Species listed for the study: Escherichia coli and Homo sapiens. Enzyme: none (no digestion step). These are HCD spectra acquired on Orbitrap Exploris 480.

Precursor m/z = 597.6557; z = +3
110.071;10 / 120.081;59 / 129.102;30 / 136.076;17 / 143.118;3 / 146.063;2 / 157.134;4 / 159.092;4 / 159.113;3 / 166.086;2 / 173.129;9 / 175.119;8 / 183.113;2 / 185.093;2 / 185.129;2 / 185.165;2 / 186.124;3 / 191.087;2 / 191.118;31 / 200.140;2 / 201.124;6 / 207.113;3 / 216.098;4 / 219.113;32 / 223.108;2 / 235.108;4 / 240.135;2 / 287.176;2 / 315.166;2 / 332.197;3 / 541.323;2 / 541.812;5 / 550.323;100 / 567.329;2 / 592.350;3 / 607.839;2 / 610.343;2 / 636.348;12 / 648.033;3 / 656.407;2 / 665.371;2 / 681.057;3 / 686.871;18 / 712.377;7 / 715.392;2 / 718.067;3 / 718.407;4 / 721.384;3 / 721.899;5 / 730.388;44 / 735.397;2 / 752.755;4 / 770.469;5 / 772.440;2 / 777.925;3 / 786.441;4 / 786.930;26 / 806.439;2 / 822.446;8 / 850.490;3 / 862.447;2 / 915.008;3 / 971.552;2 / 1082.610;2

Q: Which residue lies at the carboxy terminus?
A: Arginine, R.

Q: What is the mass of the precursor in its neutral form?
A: The calculation (m/z − 1.00728) × 3 returns 1789.945 Da.

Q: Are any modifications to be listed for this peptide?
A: No.

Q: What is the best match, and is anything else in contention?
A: {"FALSTGDPSQPVRLFR": "99%"}

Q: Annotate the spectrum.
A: 175.12 y1, 550.32 y9(2+), 607.84 y10(2+), 636.35 y11(2+), 686.87 y12(2+), 730.39 y13(2+), 786.93 y14(2+), 822.45 y15(2+), 219.11 b2, 332.20 b3, 735.40 b14(2+), 770.47 y6-NH3, 1082.61 y9-NH3, 541.32 y9-H2O(2+), 541.81 y9-NH3(2+), 721.38 y13-H2O(2+), 777.93 y14-H2O(2+), 191.12 a2, 157.13 AL-CO internal, 173.13 LS-CO internal, 183.11 LS-H2O internal, 185.09 PS internal, 185.13 AL internal, 201.12 LS internal, 216.10 SQ internal, 665.37 PSQPVR internal, 120.08 Imm-F

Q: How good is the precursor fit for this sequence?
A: Expected m/z 597.6564; deviation -1.3 ppm.

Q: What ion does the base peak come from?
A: The ion y9(2+) gives the peak at m/z 550.323; it corresponds to the last 9 residues (PSQPVRLFR), charge 2+.

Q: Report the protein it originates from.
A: Inosine triphosphate pyrophosphatase (ITPA, Q9BY32, Homo sapiens), residues 118 to 133.

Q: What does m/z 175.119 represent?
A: The peak at m/z 175.119 is y1: the last residue (R), charge 1+.